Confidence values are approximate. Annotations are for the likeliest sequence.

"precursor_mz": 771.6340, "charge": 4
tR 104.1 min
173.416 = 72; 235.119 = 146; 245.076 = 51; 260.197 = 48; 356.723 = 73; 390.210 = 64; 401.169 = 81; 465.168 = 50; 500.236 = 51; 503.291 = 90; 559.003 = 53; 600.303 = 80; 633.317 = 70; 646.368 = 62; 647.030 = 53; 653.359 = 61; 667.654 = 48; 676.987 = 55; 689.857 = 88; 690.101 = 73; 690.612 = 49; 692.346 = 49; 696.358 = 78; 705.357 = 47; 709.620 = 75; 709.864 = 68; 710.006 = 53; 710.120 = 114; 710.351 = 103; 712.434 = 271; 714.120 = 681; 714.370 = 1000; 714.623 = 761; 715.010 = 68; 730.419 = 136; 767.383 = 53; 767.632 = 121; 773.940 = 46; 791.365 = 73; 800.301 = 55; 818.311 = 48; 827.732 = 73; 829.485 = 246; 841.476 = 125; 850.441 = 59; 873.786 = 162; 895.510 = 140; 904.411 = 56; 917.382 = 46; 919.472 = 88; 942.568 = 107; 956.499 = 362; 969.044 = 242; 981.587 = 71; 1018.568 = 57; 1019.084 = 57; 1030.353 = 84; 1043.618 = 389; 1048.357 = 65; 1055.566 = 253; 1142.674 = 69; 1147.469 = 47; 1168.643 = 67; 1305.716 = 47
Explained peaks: 260.20 y2+ +IK; 712.43 y6+; 356.72 y6++; 841.48 y7+ +E; 956.50 y8+ +D; 1055.57 y9+ +V; 1168.64 y10+ +L; 1305.72 y11+ +H; 653.36 y11++; 773.94 y13++ +LK; 559.00 y14+++ +K; 895.51 y15++ +D; 969.04 y16++ +F; 646.37 y16+++; 1018.57 y17++ +V; 873.79 y22+++; 919.47 y23+++ +H; 689.86 y23++++; 714.12 y24++++ +P; 465.17 b4+; 1048.36 b9+; 676.99 b17+++; 710.01 b18+++ +V; 791.37 b20+++ +DE; 904.41 b23+++ +PQN; 829.49 y14-NH3++; 1030.35 b9-H2O+; 767.38 precursor-NH3++++; 714.37 y24++++ M+1; 714.62 y24++++ M+2; 767.63 precursor-NH3++++ M+1
Putative peptide: DDPHAC(cm)YSTVFDKLKHLVDEPQNLIK
Confidence in the match: high
Other possibilities: none
Elemental formula: C137H211N35O44S; Calculated mass: 3082.5070 Da; Error: -0.0 ppm; Matched intensity: 67%; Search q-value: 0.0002; Protein: Albumin (ALB, P02769); Protein positions: 387-412; Protein's organism: Bos taurus

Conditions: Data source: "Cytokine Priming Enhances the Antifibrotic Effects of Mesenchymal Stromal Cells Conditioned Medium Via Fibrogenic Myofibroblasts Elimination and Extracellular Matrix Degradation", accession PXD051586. The analysed material came from Homo sapiens. Conditioned medium concentrated on 3 kDa filters, protein quantified by Bradford, trypsin digestion; label-free LC-MS/MS on Ultimate 3000 HPLC with Orbitrap Fusion; Mascot search against human SwissProt. Recorded for this sample: strain: adipose-derived mesenchymal stromal cells; material: conditioned medium; treatment: none (resting); extract: proteins retained on 3 kDa filter. Protease for the digest: trypsin. Spectra were acquired on Orbitrap Fusion.